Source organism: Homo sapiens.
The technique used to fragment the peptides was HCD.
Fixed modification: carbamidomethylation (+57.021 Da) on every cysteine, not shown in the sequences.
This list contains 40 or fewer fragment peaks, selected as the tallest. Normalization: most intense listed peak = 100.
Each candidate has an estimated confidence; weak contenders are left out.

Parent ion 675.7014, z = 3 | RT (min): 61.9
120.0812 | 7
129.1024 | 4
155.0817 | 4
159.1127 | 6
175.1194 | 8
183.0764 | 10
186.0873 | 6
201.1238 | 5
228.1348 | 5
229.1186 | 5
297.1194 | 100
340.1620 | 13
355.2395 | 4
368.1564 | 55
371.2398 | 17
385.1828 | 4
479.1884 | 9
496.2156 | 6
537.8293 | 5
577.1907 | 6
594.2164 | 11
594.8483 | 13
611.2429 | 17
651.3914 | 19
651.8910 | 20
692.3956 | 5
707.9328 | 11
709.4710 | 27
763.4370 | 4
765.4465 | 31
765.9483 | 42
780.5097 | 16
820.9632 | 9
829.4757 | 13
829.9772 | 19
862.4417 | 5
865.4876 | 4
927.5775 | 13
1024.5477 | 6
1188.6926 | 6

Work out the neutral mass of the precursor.
2024.082 Da, the result of (m/z minus 1.00728) times 3.

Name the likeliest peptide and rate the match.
{"(-17.03)-QANAQDIINFFAPLKPVR": 0.99}

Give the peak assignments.
imm F = 120.0812 | a2 = 155.0817 | y1 = 175.1194 | b2 = 183.0764 | internal AN = 186.0873 | internal DI-CO = 201.1238 | internal IN = 228.1348 | internal DI = 229.1186 | b3 = 297.1194 | a4 = 340.1620 | y6 2+ = 355.2395 | b4 = 368.1564 | y3 = 371.2398 | internal ANAQ = 385.1828 | b5-NH3 = 479.1884 | b5 = 496.2156 | y9 2+ = 537.8293 | b6-NH3 = 594.2164 | y10 2+ = 594.8483 | b6 = 611.2429 | y11 2+ = 651.3914 | y11 2+ 13C = 651.8910 | y12 2+ = 707.9328 | y6 = 709.4710 | y13 2+ = 765.4465 | y13 2+ 13C = 765.9483 | y7 = 780.5097 | y14-NH3 2+ = 820.9632 | y14 2+ = 829.4757 | y14 2+ 13C = 829.9772 | y8 = 927.5775 | y10 = 1188.6926

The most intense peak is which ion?
m/z: 297.1194 | Ion: b3 | Description: the first 3 residues (QAN), charge 1+

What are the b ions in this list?
b2, b3, b4, b5 and b6.